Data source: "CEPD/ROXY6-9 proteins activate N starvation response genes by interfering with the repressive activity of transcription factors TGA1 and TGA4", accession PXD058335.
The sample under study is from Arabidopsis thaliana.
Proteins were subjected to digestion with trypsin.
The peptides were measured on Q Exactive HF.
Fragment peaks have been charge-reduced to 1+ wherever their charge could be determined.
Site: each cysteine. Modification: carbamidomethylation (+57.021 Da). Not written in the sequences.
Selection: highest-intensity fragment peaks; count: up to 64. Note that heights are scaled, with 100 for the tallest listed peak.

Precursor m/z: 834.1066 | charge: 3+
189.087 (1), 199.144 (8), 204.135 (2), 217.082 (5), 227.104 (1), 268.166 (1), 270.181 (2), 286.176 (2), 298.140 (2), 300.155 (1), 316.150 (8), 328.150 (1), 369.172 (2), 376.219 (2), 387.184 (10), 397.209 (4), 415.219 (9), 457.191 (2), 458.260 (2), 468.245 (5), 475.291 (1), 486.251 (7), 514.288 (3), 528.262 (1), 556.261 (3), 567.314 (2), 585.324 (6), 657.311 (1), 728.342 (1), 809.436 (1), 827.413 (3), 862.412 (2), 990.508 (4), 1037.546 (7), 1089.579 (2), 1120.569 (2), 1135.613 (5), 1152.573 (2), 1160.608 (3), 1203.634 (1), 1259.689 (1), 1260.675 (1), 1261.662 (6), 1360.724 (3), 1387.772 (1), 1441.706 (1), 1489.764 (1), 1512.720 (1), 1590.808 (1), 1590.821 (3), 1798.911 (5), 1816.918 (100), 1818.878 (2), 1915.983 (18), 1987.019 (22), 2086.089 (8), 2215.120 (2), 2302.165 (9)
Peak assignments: 204.14 (y2 +GK) | 376.22 (y4 +AT) | 475.29 (y5 +V) | 862.41 (y8 +EEE) | 990.51 (y9 +K) | 1089.58 (y10 +V) | 1160.61 (y11 +A) | 1261.66 (y12 +T) | 1360.72 (y13 +V) | 1489.76 (y14 +E) | 1590.82 (y15 +T) | 1816.92 (y17 +PE) | 1915.98 (y18 +V) | 1987.02 (y19 +A) | 2086.09 (y20 +V) | 2215.12 (y21 +E) | 2302.17 (y22 +S) | 199.14 (b2 +VV) | 286.18 (b3 +S) | 415.22 (b4 +E) | 514.29 (b5 +V) | 585.32 (b6 +A) | 458.26 (y5-NH3) | 1798.91 (y17-H2O) | 268.17 (b3-H2O) | 397.21 (b4-H2O) | 567.31 (b6-H2O) | 189.09 (internal-SE-CO) | 217.08 (internal-SE) | 227.10 (internal-PE) | 270.18 (internal-VAV) | 298.14 (internal-VSE-H2O) | 300.16 (internal-EVA) | 316.15 (internal-VSE) | 328.15 (internal-PET) | 387.18 (internal-KEE) | 457.19 (internal-PETE) | 556.26 (internal-PETEV) | 657.31 (internal-PETEVT)
Suggested sequence: VVSEVAVPETEVTAVKEEEVATGK (prob. 0.99)
Elemental formula: C108H182N26O41; Mass error: +1.0 ppm; Explained intensity: 85%; Cleavages seen: 17 of 23; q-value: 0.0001; Precursor neutral mass: 2499.298 Da; Order not fixed by the main ion series: P8-E9, A21-T22, G23-K24